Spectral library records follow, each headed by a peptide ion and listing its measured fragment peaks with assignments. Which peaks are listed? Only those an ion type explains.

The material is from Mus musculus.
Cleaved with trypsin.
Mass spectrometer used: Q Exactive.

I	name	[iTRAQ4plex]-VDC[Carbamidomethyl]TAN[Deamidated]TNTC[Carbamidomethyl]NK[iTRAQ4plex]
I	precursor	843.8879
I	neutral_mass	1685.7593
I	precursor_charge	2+
m/z:145.108 int:100 assignment:tag ion
m/z:359.205 int:99 assignment:b2
m/z:291.215 int:66 assignment:y1
m/z:881.427 int:60 assignment:y6
m/z:405.257 int:53 assignment:y2
m/z:565.288 int:45 assignment:y3
m/z:996.456 int:33 assignment:y7
m/z:666.337 int:31 assignment:y4
m/z:519.235 int:30 assignment:b3
m/z:216.182 int:30 assignment:a1
m/z:244.177 int:29 assignment:b1
m/z:602.273 int:29 assignment:b4-H2O
m/z:491.240 int:26 assignment:a3
m/z:806.347 int:21 assignment:b6
m/z:780.378 int:20 assignment:y5
m/z:620.283 int:19 assignment:b4
m/z:388.231 int:18 assignment:y2-NH3
m/z:864.403 int:17 assignment:y6-NH3
m/z:979.426 int:14 assignment:y7-NH3
m/z:691.319 int:14 assignment:b5
m/z:763.354 int:13 assignment:y5-NH3
m/z:576.254 int:13 assignment:y9-NH3^2
m/z:1067.487 int:10 assignment:y8
m/z:673.309 int:10 assignment:b5-H2O
m/z:592.287 int:10 assignment:a4
m/z:216.098 int:9 assignment:internal TN
m/z:863.418 int:8 assignment:y6-H2O
m/z:548.262 int:8 assignment:y3-NH3
m/z:978.447 int:7 assignment:y7-H2O
m/z:648.325 int:5 assignment:y4-H2O
m/z:133.043 int:5 assignment:immonium C(cam)
m/z:262.085 int:5 assignment:internal C[Carbamidomethyl]T
m/z:1050.466 int:5 assignment:y8-NH3
m/z:907.396 int:5 assignment:b7
Posterior probability: 0.99

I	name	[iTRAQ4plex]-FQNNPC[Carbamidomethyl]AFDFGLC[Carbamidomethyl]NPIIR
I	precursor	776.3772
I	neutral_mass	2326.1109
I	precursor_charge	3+
m/z:648.323 int:100 assignment:b4
m/z:120.081 int:92 assignment:immonium F
m/z:175.119 int:65 assignment:y1
m/z:772.411 int:58 assignment:y6
m/z:145.109 int:50 assignment:tag ion
m/z:942.519 int:49 assignment:y8
m/z:1089.588 int:36 assignment:y9
m/z:612.384 int:32 assignment:y5
m/z:1204.613 int:31 assignment:y10
m/z:498.342 int:30 assignment:y4
m/z:534.281 int:28 assignment:b3
m/z:976.442 int:15 assignment:b7
m/z:288.203 int:15 assignment:y2
m/z:420.237 int:15 assignment:b2
m/z:292.178 int:14 assignment:b1
m/z:885.500 int:13 assignment:y7
m/z:133.043 int:13 assignment:immonium C(cam)
m/z:1351.684 int:12 assignment:y11
m/z:158.092 int:12 assignment:y1-NH3
Posterior probability: 0.99

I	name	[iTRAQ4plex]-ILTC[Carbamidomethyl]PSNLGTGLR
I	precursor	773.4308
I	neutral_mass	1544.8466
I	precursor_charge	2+
m/z:145.108 int:100 assignment:tag ion
m/z:914.505 int:79 assignment:y9
m/z:175.119 int:73 assignment:y1
m/z:258.193 int:62 assignment:b1
m/z:1175.581 int:54 assignment:y11
m/z:1288.668 int:54 assignment:y12
m/z:1074.536 int:42 assignment:y10
m/z:230.197 int:28 assignment:a1
m/z:454.313 int:26 assignment:b3-H2O
m/z:371.277 int:16 assignment:b2
m/z:158.092 int:14 assignment:y1-NH3
m/z:133.043 int:14 assignment:immonium C(cam)
m/z:299.135 int:13 assignment:internal PSN
m/z:503.293 int:12 assignment:y5
m/z:288.203 int:11 assignment:y2
m/z:896.499 int:10 assignment:y9-H2O
m/z:616.381 int:10 assignment:y6
m/z:897.479 int:10 assignment:y9-NH3
m/z:345.225 int:10 assignment:y3
m/z:328.197 int:9 assignment:y3-NH3
m/z:472.324 int:9 assignment:b3
m/z:730.419 int:9 assignment:y7
Posterior probability: 0.99

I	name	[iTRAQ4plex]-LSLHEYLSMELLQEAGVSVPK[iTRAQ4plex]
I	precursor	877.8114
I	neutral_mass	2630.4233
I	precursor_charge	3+
m/z:388.267 int:100 assignment:y2
m/z:674.339 int:29 assignment:b10^2
m/z:535.294 int:28 assignment:b8-H2O^2
m/z:291.215 int:27 assignment:y1
m/z:724.411 int:20 assignment:b5
m/z:444.240 int:19 assignment:b6^2
m/z:544.299 int:18 assignment:b8^2
m/z:362.709 int:16 assignment:b5^2
m/z:887.475 int:14 assignment:b6
m/z:136.076 int:14 assignment:immonium Y
m/z:145.109 int:13 assignment:tag ion
m/z:500.783 int:12 assignment:b7^2
m/z:595.369 int:11 assignment:b4
m/z:1000.561 int:10 assignment:b7
m/z:1069.580 int:8 assignment:b8-H2O
m/z:1347.673 int:8 assignment:b10
m/z:110.071 int:8 assignment:immonium H
m/z:458.310 int:7 assignment:b3
m/z:567.373 int:7 assignment:a4
m/z:574.369 int:6 assignment:y4
m/z:258.108 int:6 assignment:internal QE
m/z:600.813 int:6 assignment:b9-H2O^2
m/z:730.462 int:6 assignment:y6
m/z:730.882 int:6 assignment:b11^2
m/z:1087.590 int:5 assignment:b8
m/z:242.150 int:4 assignment:internal LQ
m/z:487.337 int:4 assignment:y3
m/z:859.477 int:4 assignment:a6
m/z:461.205 int:4 assignment:internal LSME
m/z:298.189 int:4 assignment:b4^2
Posterior probability: 0.99

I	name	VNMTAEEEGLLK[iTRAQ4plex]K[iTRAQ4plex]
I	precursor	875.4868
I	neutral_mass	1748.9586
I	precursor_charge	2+
m/z:214.118 int:100 assignment:b2
m/z:563.411 int:69 assignment:y2
m/z:846.602 int:47 assignment:y5
m/z:291.214 int:43 assignment:y1
m/z:676.497 int:39 assignment:y3
m/z:975.644 int:24 assignment:y6
m/z:197.092 int:22 assignment:b2-NH3
m/z:1104.681 int:20 assignment:y7
m/z:1304.765 int:19 assignment:y9
m/z:145.109 int:19 assignment:tag ion
m/z:1233.731 int:18 assignment:y8
m/z:329.127 int:15 assignment:internal NMT-H2O
m/z:246.090 int:13 assignment:internal NM
m/z:1405.808 int:11 assignment:y10
m/z:345.159 int:11 assignment:b3
m/z:201.087 int:9 assignment:internal AE
m/z:218.095 int:9 assignment:internal NM-CO
m/z:1086.673 int:9 assignment:y7-H2O
m/z:233.095 int:8 assignment:internal MT
m/z:259.092 int:8 assignment:internal EE
m/z:556.393 int:8 assignment:internal GLLK[iTRAQ4plex]
m/z:652.886 int:8 assignment:y9^2
m/z:957.634 int:8 assignment:y6-H2O
m/z:789.579 int:7 assignment:y4
m/z:703.410 int:7 assignment:y10^2
m/z:543.841 int:7 assignment:y7-H2O^2
m/z:446.207 int:7 assignment:b4
m/z:1215.715 int:7 assignment:y8-H2O
m/z:173.092 int:7 assignment:internal TA
m/z:215.084 int:7 assignment:internal MT-H2O
m/z:768.927 int:7 assignment:y11^2
m/z:552.844 int:6 assignment:y7^2
m/z:428.195 int:6 assignment:b4-H2O
m/z:347.139 int:6 assignment:internal NMT
m/z:186.124 int:6 assignment:a2
m/z:145.097 int:6 assignment:internal TA-CO
m/z:104.053 int:5 assignment:immonium M
m/z:431.177 int:5 assignment:internal TAEE
m/z:205.101 int:5 assignment:internal MT-CO
m/z:499.235 int:5 assignment:b5-H2O
m/z:241.082 int:4 assignment:internal EE-H2O
m/z:302.134 int:4 assignment:internal TAE
m/z:1286.751 int:4 assignment:y9-H2O
Posterior probability: 0.99

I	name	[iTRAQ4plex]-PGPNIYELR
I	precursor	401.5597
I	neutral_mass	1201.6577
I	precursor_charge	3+
m/z:510.280 int:100 assignment:b4
m/z:136.076 int:88 assignment:immonium Y
m/z:299.184 int:71 assignment:b2
m/z:175.119 int:61 assignment:y1
m/z:288.203 int:61 assignment:y2
m/z:417.246 int:48 assignment:y3
m/z:580.309 int:45 assignment:y4
m/z:482.284 int:22 assignment:a4
m/z:595.369 int:22 assignment:a5
m/z:158.092 int:21 assignment:y1-NH3
m/z:145.109 int:20 assignment:tag ion
m/z:271.176 int:15 assignment:y2-NH3
m/z:293.113 int:13 assignment:internal YE
m/z:399.235 int:11 assignment:y3-H2O
m/z:623.364 int:10 assignment:b5
m/z:265.118 int:10 assignment:internal YE-CO
m/z:404.225 int:6 assignment:y6^2
m/z:271.190 int:6 assignment:a2
m/z:112.087 int:6 assignment:immonium R-NH3
m/z:396.236 int:6 assignment:b3
m/z:382.209 int:6 assignment:internal GPNI
m/z:606.338 int:5 assignment:b5-NH3
m/z:242.161 int:5 assignment:b1
m/z:157.108 int:5 assignment:y1-H2O
m/z:693.394 int:5 assignment:y5
m/z:269.124 int:4 assignment:internal GPN
Posterior probability: 0.99